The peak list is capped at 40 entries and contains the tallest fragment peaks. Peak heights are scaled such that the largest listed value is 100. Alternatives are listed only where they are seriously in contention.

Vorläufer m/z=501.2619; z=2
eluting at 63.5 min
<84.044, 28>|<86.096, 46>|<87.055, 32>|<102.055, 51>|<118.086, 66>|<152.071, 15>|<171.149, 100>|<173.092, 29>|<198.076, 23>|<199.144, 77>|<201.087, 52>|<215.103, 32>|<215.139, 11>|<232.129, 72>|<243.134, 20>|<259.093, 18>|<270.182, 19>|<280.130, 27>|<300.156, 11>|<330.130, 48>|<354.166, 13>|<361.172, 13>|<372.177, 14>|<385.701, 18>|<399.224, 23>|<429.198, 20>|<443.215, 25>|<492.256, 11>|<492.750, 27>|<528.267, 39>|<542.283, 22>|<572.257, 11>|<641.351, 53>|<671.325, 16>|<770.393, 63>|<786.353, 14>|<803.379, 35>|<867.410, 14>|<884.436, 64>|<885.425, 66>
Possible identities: {"VVAEELENV": "99%"}
Molecular formula: C43H72N10O17
Precursor mass error: +1.6 ppm
Explained intensity: 90%
Bond coverage: 7 of 8
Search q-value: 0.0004
Protein match: F-box only protein 22 (FBXO22, Q8NEZ5)
Residues: 87-95
Species: Homo sapiens
Order not fixed by the main ion series: none
Fragment matches:
m/z 118.086: y1
m/z 232.129: y2
m/z 361.172: y3
m/z 803.379: y7
m/z 199.144: b2
m/z 270.182: b3
m/z 399.224: b4
m/z 528.267: b5
m/z 641.351: b6
m/z 770.393: b7
m/z 884.436: b8
m/z 215.103: y2-17
m/z 786.353: y7-17
m/z 885.425: y8-17
m/z 867.410: b8-17
m/z 171.149: a2
m/z 492.256: precursor-18^2+
m/z 492.750: precursor-17^2+
m/z 173.092: internal-AE-28
m/z 201.087: internal-AE
m/z 215.139: internal-EL-28
m/z 243.134: internal-EL
m/z 259.093: internal-EE
m/z 300.156: internal-VAE
m/z 330.130: internal-AEE
m/z 354.166: internal-EEL-18
m/z 372.177: internal-EEL
m/z 429.198: internal-VAEE
m/z 443.215: internal-AEEL
m/z 84.044: imm E-18
m/z 86.096: imm L/I
m/z 87.055: imm N
m/z 102.055: imm E

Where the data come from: Sample species: Homo sapiens. The peptides went into the measurement without being digested by a protease. Spectra from Orbitrap Fusion, fragmentation method HCD.